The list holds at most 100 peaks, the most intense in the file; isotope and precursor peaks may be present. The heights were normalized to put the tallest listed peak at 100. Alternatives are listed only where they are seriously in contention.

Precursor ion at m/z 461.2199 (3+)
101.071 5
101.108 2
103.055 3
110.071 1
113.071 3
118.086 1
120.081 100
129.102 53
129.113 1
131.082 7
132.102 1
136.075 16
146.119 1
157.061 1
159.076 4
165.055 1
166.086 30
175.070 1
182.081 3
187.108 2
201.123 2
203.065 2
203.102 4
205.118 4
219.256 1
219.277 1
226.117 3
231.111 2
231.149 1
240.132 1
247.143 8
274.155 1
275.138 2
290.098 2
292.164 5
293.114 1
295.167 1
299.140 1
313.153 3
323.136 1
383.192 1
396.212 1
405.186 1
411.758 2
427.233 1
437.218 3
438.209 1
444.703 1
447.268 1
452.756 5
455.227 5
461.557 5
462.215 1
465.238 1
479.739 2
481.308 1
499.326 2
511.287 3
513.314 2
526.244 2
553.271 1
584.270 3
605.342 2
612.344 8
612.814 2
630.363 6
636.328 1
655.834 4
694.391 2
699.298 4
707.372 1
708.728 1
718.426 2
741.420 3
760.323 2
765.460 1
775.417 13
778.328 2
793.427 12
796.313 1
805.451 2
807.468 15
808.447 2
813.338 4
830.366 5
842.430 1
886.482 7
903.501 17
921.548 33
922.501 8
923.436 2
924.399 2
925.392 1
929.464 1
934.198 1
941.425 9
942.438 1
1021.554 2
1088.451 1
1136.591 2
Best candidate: KYYEDNKQFF
Confidence: 99%
Molecular formula: C66H88N14O19
Intensity explained: 38%
Cleavages seen: 8 of 9
Protein match: NADH dehydrogenase [ubiquinone] 1 alpha subcomplex subunit 12 (NDUFA12, Q9UI09)
Location: 47-56
Species: Homo sapiens
Observed mass: 1380.638 Da
Peaks accounted for: imm(Q) at 101.071 | a1 at 101.108 | imm(F) at 120.081 | imm(Y) at 136.075 | y1 at 166.086 | b2-18 at 274.155 | b2-17 at 275.138 | b2 at 292.164 | y2 at 313.153 | a3 at 427.233 | b3-18 at 437.218 | b3 at 455.227 | b8-18^2 at 526.244 | b4 at 584.270 | b5 at 699.298 | b6-17 at 796.313 | b6 at 813.338 | b7-17 at 924.399 | b7 at 941.425

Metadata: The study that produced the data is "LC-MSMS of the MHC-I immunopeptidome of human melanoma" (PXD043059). The sample under study is from Homo sapiens. The sample: extract: MHC class I immunoprecipitated peptides. Data were acquired on peptides that had not been treated with a protease. Recorded on orbitrap.